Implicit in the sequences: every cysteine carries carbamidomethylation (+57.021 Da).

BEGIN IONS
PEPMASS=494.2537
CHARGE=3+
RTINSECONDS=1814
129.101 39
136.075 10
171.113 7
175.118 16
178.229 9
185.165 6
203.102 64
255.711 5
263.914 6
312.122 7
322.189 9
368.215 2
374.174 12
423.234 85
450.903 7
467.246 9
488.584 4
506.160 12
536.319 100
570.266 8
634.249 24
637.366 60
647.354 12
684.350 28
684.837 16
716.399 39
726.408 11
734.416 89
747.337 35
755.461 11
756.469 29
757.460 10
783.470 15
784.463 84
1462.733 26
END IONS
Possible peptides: {"IKNEM[+15.9949]DPTLTFR": "98%"}
PTMs: oxidation on M5
Calculated monoisotopic mass: 1479.7392 Da
Precursor error: +0.1 ppm
Intensity explained: 50%
Precursor neutral mass: 1479.739 Da
Residues whose order the peaks leave open: I1-D6
Matched peaks: y1 at 175.118; y2 at 322.189; y3 at 423.234; y4 at 536.319; y5 at 637.366; y6 at 734.416; b6 at 747.337; b6++ at 374.174; y6-H2O at 716.399; precursor-NH3+++ at 488.584

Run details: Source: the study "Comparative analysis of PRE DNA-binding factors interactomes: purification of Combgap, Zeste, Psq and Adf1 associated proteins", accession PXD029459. The analysed material came from Drosophila melanogaster. Sample details: strain: S2 cells; material: nuclear extract; extract: immunoprecipitation eluate. Digest: trypsin. What were the spectra measured on? Orbitrap Fusion Lumos.